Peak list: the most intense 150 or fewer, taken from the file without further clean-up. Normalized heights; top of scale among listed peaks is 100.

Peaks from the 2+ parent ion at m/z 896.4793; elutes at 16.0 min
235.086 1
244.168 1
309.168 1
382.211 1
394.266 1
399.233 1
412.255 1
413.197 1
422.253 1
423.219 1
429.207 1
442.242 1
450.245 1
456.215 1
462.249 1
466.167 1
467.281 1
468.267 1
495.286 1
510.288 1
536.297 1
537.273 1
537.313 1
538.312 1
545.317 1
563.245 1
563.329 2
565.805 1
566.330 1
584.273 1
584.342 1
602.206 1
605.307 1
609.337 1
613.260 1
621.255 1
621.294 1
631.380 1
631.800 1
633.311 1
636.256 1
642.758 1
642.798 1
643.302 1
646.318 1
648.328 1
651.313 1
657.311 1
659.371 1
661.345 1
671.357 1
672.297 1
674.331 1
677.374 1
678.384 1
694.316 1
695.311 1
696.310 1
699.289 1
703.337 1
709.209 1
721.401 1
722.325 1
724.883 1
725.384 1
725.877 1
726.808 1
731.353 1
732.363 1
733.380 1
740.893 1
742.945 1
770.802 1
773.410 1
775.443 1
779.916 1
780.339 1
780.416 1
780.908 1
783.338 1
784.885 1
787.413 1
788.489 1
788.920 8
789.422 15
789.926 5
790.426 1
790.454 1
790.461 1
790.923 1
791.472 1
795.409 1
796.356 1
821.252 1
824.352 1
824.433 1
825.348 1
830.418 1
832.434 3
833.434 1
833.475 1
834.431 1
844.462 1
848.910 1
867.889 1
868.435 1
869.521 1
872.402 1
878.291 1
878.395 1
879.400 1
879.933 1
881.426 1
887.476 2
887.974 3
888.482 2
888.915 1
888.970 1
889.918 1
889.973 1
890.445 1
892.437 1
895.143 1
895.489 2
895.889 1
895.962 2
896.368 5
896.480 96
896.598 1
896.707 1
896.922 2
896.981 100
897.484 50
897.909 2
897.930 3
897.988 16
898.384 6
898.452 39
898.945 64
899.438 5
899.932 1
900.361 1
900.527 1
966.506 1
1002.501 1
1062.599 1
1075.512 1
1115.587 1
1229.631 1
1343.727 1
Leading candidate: IEGTTSLDGKLNLKM(ox)R - 0.60; none of these - 0.40
Peak assignments: 450.245 y3, 563.329 y4, 677.374 y5, 678.384 y5 isotope, 790.461 y6, 887.476 precursor-H2O^2, 887.974 precursor-NH3^2, 888.482 precursor-NH3^2 isotope, 896.480 precursor^2, 1002.501 b10, 1115.587 b11, 1229.631 b12

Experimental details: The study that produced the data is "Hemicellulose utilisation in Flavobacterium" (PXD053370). Source species: Flavobacterium sp. F52. The protease here was trypsin. Analysis was carried out on Orbitrap Fusion.